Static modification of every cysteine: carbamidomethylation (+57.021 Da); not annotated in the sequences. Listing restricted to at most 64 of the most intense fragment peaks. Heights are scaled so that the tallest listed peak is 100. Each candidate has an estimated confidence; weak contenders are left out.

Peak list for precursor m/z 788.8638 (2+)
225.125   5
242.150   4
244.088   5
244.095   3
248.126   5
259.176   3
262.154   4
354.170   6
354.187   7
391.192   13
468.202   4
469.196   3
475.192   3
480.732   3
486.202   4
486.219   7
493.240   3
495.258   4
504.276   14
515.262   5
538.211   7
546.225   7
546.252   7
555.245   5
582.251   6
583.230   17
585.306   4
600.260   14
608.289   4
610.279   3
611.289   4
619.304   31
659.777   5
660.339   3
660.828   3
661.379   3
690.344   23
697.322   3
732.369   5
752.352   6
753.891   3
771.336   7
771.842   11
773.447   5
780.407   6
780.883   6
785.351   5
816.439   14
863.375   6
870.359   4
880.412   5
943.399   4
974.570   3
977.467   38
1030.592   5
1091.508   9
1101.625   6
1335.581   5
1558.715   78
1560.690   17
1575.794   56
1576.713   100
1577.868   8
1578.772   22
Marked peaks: 225.125: b2-NH3+ | 242.150: b2+ | 262.154: y2+ | 354.170: b3-NH3+ | 391.192: y3+ | 468.202: b4-H2O+ | 469.196: b4-NH3+ | 486.219: b4+ | 504.276: y4+ | 546.252: y9++ | 582.251: b5-H2O+ | 583.230: b5-NH3+ | 600.260: b5+ | 619.304: y5+ | 659.777: y11-NH3++ | 690.344: y6+ | 697.322: b6+ | 870.359: b7-NH3+ | 880.412: y7+ | 977.467: y8+ | 1091.508: y9+ | 1335.581: y11+ | 1576.713: precursor+
Plausible peptides:
  QLEDNPW[Trp->Kynurenin]ADIESR (prob. 90%)
Modifications: oxidation to kynurenine on W7; Chemical formula: C66H101N19O26; Monoisotopic mass: 1575.7165 Da; Bonds covered: 9 of 12; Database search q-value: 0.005; Protein: 30S ribosomal protein S1 (Amuc_0247, B2UME1); Residues: 342-354; Observed mass: 1575.713 Da; Order taken from the database: Q1-L2, E3-D4, S12-R13

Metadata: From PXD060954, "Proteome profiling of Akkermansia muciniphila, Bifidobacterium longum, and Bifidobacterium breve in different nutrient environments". Species: Akkermansia muciniphila ATCC BAA-835. Conditions of this sample: strain: ATCC BAA-835; treatment: monoculture; medium: BHI base medium; material: cell pellet; time: 24 h. The peptides result from digestion with trypsin. Spectra from timsTOF Pro.